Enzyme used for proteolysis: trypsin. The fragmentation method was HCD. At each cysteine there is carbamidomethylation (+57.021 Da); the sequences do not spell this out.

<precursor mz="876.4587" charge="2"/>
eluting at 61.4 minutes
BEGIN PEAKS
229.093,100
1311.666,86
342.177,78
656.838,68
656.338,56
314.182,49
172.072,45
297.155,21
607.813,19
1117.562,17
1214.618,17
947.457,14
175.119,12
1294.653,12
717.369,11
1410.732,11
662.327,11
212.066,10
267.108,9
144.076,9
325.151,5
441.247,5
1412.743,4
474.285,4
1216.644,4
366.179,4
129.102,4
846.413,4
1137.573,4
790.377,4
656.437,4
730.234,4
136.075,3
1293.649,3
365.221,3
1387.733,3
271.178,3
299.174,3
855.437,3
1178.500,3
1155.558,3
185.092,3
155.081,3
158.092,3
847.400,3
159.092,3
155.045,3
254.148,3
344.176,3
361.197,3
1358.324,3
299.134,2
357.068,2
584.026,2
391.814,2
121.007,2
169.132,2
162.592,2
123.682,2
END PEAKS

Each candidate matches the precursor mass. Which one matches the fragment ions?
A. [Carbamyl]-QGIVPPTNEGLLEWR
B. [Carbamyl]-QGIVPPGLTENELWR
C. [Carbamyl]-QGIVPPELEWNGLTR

Option B. The b and y ion matches total 12 for A, 16 for B and 11 for C.

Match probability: 99%
Ion assignments:
| m/z | ion |
|---|---|
| 144.08 | a_1+ |
| 155.08 | int PG |
| 158.09 | y_1-NH3+ |
| 159.09 | Imm-W |
| 172.07 | b_1+ |
| 175.12 | y_1+ |
| 212.07 | b_2-NH3+ |
| 229.09 | b_2+ |
| 314.18 | a_3+ |
| 325.15 | b_3-NH3+ |
| 342.18 | b_3+ |
| 344.18 | y_2-NH3+ |
| 361.20 | y_2+ |
| 365.22 | int PPGL |
| 441.25 | b_4+ |
| 474.29 | y_3+ |
| 607.81 | y_10++ |
| 656.34 | y_11++ |
| 656.84 | y_11++ M+1 |
| 717.37 | y_5+ |
| 846.41 | y_6+ |
| 947.46 | y_7+ |
| 1117.56 | y_9+ |
| 1214.62 | y_10+ |
| 1293.65 | y_11-H2O+ |
| 1294.65 | y_11-NH3+ |
| 1311.67 | y_11+ |
| 1410.73 | y_12+ |